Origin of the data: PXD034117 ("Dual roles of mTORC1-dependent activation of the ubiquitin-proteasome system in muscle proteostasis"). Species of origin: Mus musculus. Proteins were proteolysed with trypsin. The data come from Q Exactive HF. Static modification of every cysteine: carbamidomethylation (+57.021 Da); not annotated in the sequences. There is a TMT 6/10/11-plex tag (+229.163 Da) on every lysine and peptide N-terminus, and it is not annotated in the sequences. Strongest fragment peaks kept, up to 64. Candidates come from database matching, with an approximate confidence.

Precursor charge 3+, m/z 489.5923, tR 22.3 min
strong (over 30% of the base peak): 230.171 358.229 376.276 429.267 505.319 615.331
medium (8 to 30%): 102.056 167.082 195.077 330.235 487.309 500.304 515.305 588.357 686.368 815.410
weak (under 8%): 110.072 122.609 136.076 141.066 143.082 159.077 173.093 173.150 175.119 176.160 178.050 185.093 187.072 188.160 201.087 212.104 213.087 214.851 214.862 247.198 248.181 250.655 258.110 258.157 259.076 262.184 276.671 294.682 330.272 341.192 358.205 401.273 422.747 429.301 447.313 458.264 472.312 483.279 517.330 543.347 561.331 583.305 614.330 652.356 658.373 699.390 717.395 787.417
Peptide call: QAADAEM[Oxidation]EK [secure, 99%]
Calculated mass: 1465.7488 Da
Precursor mass error: +4.2 ppm
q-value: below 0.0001
Organism: Mus musculus
Order not fixed by the main ion series: none
Fragment ions: 102.056 = imm(E), 143.082 = int(AA), 159.077 = int(AD-CO), 173.093 = int(AE-CO), 187.072 = int(AD), 201.087 = int(AE), 230.171 = cleaved tag, 258.110 = int(AAD), 330.235 = a1, 358.229 = b1, 376.276 = y1, 401.273 = a2, 429.267 = b2, 472.312 = a3, 483.279 = b3-NH3, 487.309 = y2-H2O, 500.304 = b3, 505.319 = y2, 588.357 = y3-CH4SO, 615.331 = b4, 652.356 = y3, 658.373 = a5, 686.368 = b5, 717.395 = y4-CH4SO, 787.417 = a6, 815.410 = b6